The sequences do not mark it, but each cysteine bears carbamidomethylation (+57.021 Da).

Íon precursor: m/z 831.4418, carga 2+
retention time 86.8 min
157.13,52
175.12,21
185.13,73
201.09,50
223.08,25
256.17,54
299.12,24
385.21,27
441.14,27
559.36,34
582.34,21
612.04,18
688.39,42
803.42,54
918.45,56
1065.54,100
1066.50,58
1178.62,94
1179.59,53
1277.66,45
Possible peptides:
1. ALAEVLFDDESALIR (high)
Mods: none
Precursor mass error: +1.1 ppm
Intensity explained: 76%
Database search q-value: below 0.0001
Source protein: ATP-dependent Clp protease, ATP-binding subunit (SPD_2022, A0A0H2ZP24)
Protein's organism: Streptococcus pneumoniae
Measured neutral mass: 1660.869 Da
Stretches of unproven order: A1-L2, S11-I14
Annotation: 175.12 [y1 +R], 559.36 [y5], 688.39 [y6 +E], 803.42 [y7 +D], 918.45 [y8 +D], 1065.54 [y9 +F], 1178.62 [y10 +L], 1277.66 [y11 +V], 185.13 [b2 +AL], 256.17 [b3 +A], 385.21 [b4 +E], 157.13 [a2], 201.09 [internal-AE]

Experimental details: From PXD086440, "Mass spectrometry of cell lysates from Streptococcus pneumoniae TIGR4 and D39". Species in the dataset: Streptococcus pneumoniae TIGR4 and Streptococcus pneumoniae D39. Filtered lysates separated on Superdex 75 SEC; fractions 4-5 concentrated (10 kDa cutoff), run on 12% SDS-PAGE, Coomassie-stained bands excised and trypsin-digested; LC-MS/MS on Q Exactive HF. Protease used: trypsin. Source instrument: Q Exactive HF.